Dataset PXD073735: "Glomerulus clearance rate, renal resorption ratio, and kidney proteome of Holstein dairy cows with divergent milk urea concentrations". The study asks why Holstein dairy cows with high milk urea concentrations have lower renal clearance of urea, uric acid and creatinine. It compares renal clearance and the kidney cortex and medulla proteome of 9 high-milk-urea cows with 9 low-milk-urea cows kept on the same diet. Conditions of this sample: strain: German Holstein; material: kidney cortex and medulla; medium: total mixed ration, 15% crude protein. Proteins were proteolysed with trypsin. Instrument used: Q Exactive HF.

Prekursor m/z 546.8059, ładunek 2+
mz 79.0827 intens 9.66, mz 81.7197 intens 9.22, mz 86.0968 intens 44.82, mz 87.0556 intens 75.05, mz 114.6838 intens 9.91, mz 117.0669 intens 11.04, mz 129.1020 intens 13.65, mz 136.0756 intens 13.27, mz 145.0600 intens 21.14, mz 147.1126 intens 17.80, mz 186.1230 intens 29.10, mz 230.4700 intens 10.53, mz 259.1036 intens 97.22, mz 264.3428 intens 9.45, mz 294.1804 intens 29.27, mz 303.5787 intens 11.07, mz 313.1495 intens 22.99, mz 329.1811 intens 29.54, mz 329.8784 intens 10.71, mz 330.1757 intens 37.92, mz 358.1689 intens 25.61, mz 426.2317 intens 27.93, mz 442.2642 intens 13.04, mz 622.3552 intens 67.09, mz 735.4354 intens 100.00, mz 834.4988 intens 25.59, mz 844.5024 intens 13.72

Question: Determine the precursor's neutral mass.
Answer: The calculation (m/z − 1.00728) × 2 returns 1091.597 Da.

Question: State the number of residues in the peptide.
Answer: The peptide is 10 residues long.

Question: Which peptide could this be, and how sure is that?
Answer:
#1 SGNVITNLFK (confidence 0.99)

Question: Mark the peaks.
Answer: 86.10 is immonium L/I; 87.06 is immonium N; 117.07 is a2; 129.10 is y1-H2O; 145.06 is b2; 147.11 is y1; 259.10 is b3; 294.18 is y2; 329.18 is internal ITN; 330.18 is a4; 358.17 is b4; 442.26 is internal ITNL; 622.36 is y5; 735.44 is y6; 834.50 is y7

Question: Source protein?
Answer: CD81 antigen (CD81, Q3ZCD0), residues 178 to 187.

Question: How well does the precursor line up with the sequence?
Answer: Calculation gives m/z 546.8060, hence an error of -0.2 ppm.

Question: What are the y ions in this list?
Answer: y1, y2, y5, y6 and y7.